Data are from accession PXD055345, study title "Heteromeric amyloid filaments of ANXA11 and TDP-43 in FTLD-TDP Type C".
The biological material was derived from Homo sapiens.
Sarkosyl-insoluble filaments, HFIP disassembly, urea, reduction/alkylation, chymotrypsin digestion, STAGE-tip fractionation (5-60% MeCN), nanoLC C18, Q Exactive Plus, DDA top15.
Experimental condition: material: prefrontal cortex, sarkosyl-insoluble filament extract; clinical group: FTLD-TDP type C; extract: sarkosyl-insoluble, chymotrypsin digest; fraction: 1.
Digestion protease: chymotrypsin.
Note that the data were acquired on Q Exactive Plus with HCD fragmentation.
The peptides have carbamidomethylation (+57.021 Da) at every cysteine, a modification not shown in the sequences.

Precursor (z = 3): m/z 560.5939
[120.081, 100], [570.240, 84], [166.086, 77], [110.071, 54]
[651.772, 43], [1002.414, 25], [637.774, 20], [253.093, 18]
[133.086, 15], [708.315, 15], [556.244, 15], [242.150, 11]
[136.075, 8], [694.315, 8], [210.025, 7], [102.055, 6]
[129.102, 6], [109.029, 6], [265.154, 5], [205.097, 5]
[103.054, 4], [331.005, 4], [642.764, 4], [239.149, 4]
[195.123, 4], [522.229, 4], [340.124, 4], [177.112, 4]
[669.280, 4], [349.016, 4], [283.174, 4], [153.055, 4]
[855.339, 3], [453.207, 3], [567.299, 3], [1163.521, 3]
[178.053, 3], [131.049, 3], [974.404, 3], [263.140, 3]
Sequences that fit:
  HDSISEEGFHYLVF: 99%
Modified residues: none
Elemental formula: C78H106N18O24
Precursor mass error: -1.7 ppm
Order not fixed by the main ion series: H1-D2, S5-E6, E7-G8
Assignments:
120.081  imm(F)
570.240  b10++
166.086  y1+
110.071  imm(H)
651.772  b11++
1002.414  b9+
253.093  b2+
708.315  b12++
136.075  imm(Y)
102.055  imm(E)
265.154  y2+
205.097  GF internal
642.764  b11-H2O++
522.229  b5-H2O+
340.124  b3+
669.280  b6+
855.339  b8+
453.207  b4+